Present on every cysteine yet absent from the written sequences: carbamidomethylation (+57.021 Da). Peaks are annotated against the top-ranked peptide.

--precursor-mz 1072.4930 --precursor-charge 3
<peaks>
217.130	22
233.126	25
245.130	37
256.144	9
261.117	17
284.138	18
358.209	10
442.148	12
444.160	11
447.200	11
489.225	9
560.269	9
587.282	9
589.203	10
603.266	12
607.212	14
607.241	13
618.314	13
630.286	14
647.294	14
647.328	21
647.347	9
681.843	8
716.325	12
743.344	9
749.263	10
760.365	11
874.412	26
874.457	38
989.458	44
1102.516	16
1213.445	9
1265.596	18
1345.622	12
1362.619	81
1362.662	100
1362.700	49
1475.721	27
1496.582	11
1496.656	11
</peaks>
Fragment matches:
647.328,y5
874.457,y7 +NL
1362.662,y11
681.843,y11(2+)
607.241,b5
1213.445,b9
1496.656,b12 +IGL
442.148,b4-18
749.263,b6-18
Candidate: EQSDFCPWYIGLPFIPYLDNLPNFNR, probability 60% or another sequence or form, probability 40%
Neutral mass: 3214.457 Da

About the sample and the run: Biological source: Homo sapiens. Recorded for this sample: strain: 201B7 induced pluripotent stem cell line (passage 32); material: cell lysate tryptic digest. Protein cleavage by trypsin. Acquisition instrument: TripleTOF 5600.